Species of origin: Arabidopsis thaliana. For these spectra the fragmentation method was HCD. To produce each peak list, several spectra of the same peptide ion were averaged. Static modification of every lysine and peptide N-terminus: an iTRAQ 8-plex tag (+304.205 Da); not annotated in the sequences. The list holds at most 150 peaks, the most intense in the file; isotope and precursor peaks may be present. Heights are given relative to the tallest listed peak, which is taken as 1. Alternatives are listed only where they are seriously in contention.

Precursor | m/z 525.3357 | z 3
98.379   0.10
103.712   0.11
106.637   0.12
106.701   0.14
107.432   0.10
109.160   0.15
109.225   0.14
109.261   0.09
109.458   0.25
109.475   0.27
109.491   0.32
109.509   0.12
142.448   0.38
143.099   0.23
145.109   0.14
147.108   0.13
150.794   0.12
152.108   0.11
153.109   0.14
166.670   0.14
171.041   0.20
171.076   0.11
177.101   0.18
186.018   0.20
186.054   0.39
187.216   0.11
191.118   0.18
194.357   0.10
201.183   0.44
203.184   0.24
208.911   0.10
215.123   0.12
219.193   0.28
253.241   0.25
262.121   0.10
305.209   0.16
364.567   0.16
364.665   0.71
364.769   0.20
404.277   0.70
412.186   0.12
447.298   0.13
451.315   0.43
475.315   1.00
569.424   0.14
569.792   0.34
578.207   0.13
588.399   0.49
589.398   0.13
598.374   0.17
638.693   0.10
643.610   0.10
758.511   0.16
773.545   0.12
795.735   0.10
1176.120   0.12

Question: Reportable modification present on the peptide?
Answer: None to report.

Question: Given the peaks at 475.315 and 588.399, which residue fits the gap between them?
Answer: The gap is 113.084, which matches leucine or isoleucine (L/I), residue mass 113.084.

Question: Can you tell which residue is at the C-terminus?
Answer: Lysine, K.

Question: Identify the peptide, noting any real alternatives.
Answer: VAILGFAFK (prob. 99%)

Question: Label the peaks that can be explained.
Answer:
- b2, 475.32
- b1, 404.28
- b3, 588.40
- y1, 451.32
- y2, 598.37
- intact tag, 305.21
- b5, 758.51
- b3 M+1, 589.40

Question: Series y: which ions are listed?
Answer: y1 and y2.

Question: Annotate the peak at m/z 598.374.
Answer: The signal at m/z 598.374 is annotated y2: the last 2 residues (FK), charge 1+.

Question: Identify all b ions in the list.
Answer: b1, b2, b3 and b5.